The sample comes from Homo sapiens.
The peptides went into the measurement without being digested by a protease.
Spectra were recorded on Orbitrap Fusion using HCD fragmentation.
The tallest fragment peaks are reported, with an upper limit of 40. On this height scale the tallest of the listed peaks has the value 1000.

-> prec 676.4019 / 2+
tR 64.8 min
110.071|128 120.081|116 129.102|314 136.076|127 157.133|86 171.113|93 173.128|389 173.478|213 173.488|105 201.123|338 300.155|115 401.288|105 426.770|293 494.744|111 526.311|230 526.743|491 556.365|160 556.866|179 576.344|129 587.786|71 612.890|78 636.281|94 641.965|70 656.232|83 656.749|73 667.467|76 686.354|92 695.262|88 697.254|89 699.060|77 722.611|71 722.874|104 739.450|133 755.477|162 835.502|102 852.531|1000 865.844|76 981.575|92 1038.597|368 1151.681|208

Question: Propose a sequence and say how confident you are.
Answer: SLLGEPPKEIRL
How sure: 0.99

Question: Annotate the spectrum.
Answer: 171.113 internal LG | 173.128 a2 | 201.123 b2 | 300.155 internal LGE | 401.288 y3 | 426.770 y7^2+ | 576.344 y10^2+ | 755.477 y6 | 835.502 y7-NH3 | 852.531 y7 | 981.575 y8 | 1038.597 y9 | 1151.681 y10

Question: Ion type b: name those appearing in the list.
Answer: b2.

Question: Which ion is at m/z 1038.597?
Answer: The identity of the m/z 1038.597 peak is y9: the last 9 residues (GEPPKEIRL), charge 1+.

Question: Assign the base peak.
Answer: m/z 852.531 is y7: the last 7 residues (PPKEIRL), charge 1+.

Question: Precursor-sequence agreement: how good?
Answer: A theoretical m/z of 676.4008 puts the error at +1.6 ppm.